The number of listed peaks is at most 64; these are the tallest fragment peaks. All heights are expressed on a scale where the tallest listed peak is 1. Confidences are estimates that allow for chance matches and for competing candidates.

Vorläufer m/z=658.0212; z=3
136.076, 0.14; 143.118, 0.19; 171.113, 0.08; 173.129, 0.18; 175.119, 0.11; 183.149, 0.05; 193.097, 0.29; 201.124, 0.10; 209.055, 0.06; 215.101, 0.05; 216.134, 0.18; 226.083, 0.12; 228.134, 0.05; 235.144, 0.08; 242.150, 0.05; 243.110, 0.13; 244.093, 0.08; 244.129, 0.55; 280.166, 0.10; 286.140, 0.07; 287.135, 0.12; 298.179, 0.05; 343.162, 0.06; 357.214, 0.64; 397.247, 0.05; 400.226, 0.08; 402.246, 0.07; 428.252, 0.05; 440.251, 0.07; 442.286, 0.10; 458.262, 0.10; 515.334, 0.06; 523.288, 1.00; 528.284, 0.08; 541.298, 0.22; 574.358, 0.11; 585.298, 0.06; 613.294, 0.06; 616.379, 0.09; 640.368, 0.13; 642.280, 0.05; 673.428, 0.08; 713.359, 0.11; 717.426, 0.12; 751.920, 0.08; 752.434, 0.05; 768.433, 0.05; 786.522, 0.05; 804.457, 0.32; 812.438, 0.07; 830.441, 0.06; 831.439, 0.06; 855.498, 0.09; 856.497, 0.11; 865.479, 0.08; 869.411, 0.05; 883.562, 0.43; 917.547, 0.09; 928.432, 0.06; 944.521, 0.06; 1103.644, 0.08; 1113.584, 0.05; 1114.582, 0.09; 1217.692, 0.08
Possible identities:
- [Carbamidomethyl]-TQLQGQVDQLSTTIINR (0.70)
Neutral mass: 1971.042 Da
Ions assigned: 175.119 is y1 | 287.135 is b2 | 400.226 is b3 | 402.246 is y3 | 515.334 is y4 | 528.284 is b4 | 585.298 is b5 | 616.379 is y5 | 713.359 is b6 | 717.426 is y6 | 804.457 is y7 | 812.438 is b7 | 917.547 is y8

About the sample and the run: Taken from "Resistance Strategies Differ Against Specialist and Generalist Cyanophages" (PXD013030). Conditions of this sample: organism: Synechococcus; treatment: cyanophage infection. Digested with trypsin. Note that the data were acquired on Q Exactive with HCD fragmentation.